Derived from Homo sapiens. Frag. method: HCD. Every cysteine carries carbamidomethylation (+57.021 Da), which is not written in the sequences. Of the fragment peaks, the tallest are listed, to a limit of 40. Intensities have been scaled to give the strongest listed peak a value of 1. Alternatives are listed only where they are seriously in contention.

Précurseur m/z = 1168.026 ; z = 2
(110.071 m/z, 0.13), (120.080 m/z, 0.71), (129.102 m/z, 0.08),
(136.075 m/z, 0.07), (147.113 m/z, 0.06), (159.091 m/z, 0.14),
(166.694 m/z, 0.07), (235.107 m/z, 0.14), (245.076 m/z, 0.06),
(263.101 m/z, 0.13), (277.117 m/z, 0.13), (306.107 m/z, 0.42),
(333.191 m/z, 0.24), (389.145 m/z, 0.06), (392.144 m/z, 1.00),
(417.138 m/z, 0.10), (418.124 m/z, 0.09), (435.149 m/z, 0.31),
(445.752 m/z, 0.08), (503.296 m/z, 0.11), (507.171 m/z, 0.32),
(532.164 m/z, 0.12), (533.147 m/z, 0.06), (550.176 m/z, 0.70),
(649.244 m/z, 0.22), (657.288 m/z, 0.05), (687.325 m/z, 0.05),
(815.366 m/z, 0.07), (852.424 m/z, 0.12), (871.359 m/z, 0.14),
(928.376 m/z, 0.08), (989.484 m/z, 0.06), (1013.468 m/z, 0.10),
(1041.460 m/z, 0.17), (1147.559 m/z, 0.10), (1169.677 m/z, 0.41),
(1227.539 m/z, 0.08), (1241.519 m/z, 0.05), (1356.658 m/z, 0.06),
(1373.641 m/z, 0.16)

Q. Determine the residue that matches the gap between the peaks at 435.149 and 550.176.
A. The match is aspartate (D): gap 115.027, residue mass 115.027.

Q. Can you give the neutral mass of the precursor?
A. 2334.037 Da, obtained as 2 × (m/z − 1.00728).

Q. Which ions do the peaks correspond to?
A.
147.113 y1
333.191 y2
503.296 y4
852.424 y7
989.484 y8
1147.559 y10
1373.641 y12
687.325 y12++
306.107 b2
435.149 b3
550.176 b4
649.244 b5
129.102 y1-H2O
417.138 b3-H2O
532.164 b4-H2O
1041.460 b9-H2O
235.107 internal-SF
245.076 internal-ED
263.101 internal-FD
277.117 internal-FE
392.144 internal-FED
110.071 imm H
120.080 imm F
159.091 imm W

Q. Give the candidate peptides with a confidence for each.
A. [Carbamyl]-DFEDVIAEPEGTHSFDGIWK - 99%

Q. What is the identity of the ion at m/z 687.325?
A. Peak m/z 687.325 -> y12++: the last 12 residues (PEGTHSFDGIWK), charge 2+.

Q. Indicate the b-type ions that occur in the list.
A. b2, b3, b4 and b5.

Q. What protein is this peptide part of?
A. Caveolin-1 (CAV1, Q03135), residues 67 to 86.